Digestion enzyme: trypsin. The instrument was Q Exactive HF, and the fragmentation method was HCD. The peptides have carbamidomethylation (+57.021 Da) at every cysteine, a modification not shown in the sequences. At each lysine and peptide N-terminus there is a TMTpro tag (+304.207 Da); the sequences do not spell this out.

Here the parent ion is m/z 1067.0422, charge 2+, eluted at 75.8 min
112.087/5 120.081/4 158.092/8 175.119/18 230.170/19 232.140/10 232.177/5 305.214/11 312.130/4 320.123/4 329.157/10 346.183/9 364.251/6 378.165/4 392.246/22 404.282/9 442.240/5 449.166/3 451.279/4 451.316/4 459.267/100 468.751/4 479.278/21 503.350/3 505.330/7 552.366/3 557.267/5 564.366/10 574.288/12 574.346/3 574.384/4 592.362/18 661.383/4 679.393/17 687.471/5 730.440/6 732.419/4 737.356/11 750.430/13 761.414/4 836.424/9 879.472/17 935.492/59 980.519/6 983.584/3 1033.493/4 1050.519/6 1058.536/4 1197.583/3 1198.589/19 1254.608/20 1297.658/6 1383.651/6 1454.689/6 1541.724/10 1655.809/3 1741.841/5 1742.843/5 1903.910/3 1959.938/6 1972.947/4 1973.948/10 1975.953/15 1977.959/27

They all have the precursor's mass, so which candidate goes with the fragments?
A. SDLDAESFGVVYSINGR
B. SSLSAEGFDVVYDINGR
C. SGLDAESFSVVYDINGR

B.

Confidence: very strong, 99%
Fragment matches:
mz,ion
112.09,immonium R-NH3
120.08,immonium F
158.09,y1-NH3
175.12,y1
232.14,y2
305.21,whole tag
320.12,internal GFD
329.16,y3-NH3
346.18,y3
364.25,a1
378.17,internal VYD
392.25,b1
442.24,y4-NH3
449.17,internal EGFD
451.28,a2
459.27,y4
479.28,b2
557.27,y5-NH3
564.37,a3
574.29,y5
574.35,b3-H2O
592.36,b3
661.38,b4-H2O
679.39,b4
732.42,b5-H2O
737.36,y6
750.43,b5
836.42,y7
879.47,b6
935.49,y8
1033.49,y9-NH3
1050.52,y9
1058.54,p-NH3++
1197.58,y10
1198.59,b9
1254.61,y11
1297.66,b10
1383.65,y12
1454.69,y13
1541.72,y14
1741.84,y16
1742.84,y16 M+1